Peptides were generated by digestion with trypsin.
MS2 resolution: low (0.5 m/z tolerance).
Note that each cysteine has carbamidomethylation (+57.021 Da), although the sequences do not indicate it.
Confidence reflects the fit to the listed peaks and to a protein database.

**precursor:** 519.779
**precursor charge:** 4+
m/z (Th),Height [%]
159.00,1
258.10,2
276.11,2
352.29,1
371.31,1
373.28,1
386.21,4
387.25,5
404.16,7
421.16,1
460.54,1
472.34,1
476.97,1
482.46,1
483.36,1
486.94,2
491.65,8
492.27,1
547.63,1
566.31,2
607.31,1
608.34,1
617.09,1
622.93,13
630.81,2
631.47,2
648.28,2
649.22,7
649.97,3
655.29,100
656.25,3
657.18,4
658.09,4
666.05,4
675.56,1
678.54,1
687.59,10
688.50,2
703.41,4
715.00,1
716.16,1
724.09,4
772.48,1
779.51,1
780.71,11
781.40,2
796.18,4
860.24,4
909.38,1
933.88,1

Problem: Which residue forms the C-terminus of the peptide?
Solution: K, that is, lysine.

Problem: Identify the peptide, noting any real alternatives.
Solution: IPFKYNRPVEEWLQEK - 99%

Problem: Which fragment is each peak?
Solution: y2-H2O+ (258.10), y3-H2O+ (386.21), y3-NH3+ (387.25), y3+ (404.16), b10++ or y14+++ (622.93), y10-H2O++ (648.28), y15+++ (655.29), y10++ (657.18), b11++ (687.59), y5+ (703.41), b12++ (780.71), y12++ (796.18), y13++ (860.24)

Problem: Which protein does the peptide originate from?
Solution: Neurexin-3 (Nrxn3, Q6P9K9, Mus musculus), residues 1220 to 1235; it is shared, with other genes numbering 2.